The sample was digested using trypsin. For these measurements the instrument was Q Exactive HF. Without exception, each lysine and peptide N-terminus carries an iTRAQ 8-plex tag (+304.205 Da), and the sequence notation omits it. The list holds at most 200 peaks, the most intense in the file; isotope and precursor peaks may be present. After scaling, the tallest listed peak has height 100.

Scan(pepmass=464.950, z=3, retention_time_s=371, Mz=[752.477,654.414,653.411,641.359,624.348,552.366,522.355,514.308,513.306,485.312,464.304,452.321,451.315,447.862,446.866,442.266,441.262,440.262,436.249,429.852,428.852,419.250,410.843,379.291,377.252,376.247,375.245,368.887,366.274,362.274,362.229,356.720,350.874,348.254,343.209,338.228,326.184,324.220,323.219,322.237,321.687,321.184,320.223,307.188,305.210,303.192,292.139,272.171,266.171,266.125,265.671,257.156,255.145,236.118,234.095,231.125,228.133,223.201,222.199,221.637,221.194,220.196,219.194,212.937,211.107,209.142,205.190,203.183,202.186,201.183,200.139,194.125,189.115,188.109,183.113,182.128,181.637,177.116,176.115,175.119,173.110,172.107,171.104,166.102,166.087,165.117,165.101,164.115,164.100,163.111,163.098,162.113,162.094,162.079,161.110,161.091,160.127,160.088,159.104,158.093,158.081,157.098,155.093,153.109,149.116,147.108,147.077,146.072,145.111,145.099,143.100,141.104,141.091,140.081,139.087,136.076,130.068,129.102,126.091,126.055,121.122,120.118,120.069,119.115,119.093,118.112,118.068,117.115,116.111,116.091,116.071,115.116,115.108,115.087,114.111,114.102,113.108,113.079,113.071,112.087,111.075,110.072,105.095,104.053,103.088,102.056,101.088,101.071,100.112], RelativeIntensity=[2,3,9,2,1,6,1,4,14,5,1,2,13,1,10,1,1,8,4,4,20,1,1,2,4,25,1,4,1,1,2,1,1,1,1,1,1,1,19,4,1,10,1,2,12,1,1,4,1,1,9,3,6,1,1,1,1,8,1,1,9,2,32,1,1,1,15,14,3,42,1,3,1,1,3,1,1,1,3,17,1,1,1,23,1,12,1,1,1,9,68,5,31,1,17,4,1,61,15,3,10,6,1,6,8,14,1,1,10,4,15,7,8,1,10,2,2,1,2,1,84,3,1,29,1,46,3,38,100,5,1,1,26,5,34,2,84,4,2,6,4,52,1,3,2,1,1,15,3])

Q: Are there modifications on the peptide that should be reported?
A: None to report.

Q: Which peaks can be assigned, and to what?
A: 451.315 -> y1 +K, 552.366 -> y2 +T, 653.411 -> y3 +T, 752.477 -> y4 +V, 376.247 -> b1 +A, 513.306 -> b2 +H, 257.156 -> b2++, 641.359 -> b3 +Q, 321.184 -> b3++, 348.254 -> a1, 485.312 -> a2, 101.071 -> Q immonium, 110.072 -> H immonium, 305.210 -> cleaved tag, 113.108 -> reporter, 114.102 -> reporter, 114.111 -> reporter, 115.108 -> reporter, 115.116 -> reporter, 116.111 -> reporter, 117.115 -> reporter, 118.112 -> reporter, 119.115 -> reporter, 120.118 -> reporter, 121.122 -> reporter, 111.075 -> H immonium isotope, 321.687 -> b3++ isotope, 377.252 -> b1 isotope, 452.321 -> y1 isotope, 514.308 -> b2 isotope, 654.414 -> y3 isotope

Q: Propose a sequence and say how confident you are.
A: {"AHQVTTK": "99%"}

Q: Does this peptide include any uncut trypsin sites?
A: Count: 0.

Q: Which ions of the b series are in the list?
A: b1, b2 and b3.

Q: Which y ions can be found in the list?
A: y1, y2, y3 and y4.